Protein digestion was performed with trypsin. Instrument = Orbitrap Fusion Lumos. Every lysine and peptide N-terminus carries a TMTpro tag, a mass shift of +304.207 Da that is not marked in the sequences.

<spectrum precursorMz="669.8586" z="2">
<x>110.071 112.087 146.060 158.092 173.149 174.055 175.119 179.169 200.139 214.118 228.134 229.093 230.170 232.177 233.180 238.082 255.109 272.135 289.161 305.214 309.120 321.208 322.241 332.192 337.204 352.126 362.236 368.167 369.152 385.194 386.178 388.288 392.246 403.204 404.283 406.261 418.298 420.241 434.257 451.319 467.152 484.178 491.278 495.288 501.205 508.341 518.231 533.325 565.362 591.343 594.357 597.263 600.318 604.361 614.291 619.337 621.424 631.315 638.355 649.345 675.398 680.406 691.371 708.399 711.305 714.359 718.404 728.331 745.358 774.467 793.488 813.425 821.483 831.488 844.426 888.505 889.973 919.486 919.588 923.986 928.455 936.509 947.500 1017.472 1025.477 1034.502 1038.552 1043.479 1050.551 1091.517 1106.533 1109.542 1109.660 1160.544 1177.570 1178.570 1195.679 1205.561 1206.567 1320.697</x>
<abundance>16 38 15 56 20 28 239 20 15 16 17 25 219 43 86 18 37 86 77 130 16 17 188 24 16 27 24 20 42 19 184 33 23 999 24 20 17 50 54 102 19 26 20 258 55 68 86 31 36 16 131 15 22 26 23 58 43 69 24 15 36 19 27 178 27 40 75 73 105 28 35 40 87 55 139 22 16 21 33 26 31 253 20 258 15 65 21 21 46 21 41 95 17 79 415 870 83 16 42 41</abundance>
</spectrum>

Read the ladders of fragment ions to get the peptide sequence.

Since the precursor at m/z 669.8586 has charge 2+, its neutral mass is 1337.703 Da.

y ions in order from the C-terminus, measured from water plus a proton (19.018):
y1 175.119: +156.101 = R
y2 289.161: +114.042 = N
y3 403.204: +114.043 = N
y4 518.231: +115.027 = D
y5 631.315: +113.084 = L/I
y6 745.358: +114.043 = N
y7 844.426: +99.068 = V
Last y -> MH+ (whole peptide): 494.28 = W(+3.99) with the terminal +304.21

With a proton (1.007) as the starting point, the b ladder from the N-terminus reads:
b1 495.288: +494.281 = W(+3.99) with the terminal +304.21
b2 594.357: +99.069 = V
b3 708.399: +114.042 = N
b4 821.483: +113.084 = L/I
b5 936.509: +115.026 = D
b6 1050.551: +114.042 = N
What is left from the last b ion to MH+ less water: 270.15 = a gap that could be N + R

Match: W(+3.99)VNLDNNR, calculated mass 1337.701 Da. The ladders do not distinguish L from I.

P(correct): 90%
Labelled peaks:
ion	m/z
y3	403.204
b1	495.288
b5	936.509
y1	175.119
y3-NH3	386.178
b3	708.399
y7	844.426
b2	594.357
whole tag	305.214
y6	745.358
b4	821.483
y4	518.231
y2-NH3	272.135
y2	289.161
y6-NH3	728.331
y5	631.315
y1-NH3	158.092
y4-NH3	501.205
b6	1050.551
immonium R-NH3	112.087
a4	793.488
b3-NH3	691.371
internal NN	229.093
y5-NH3	614.291
b5-NH3	919.486
a3	680.406
y3-H2O	385.194
internal NL	228.134
internal VN	214.118
internal NL-CO	200.139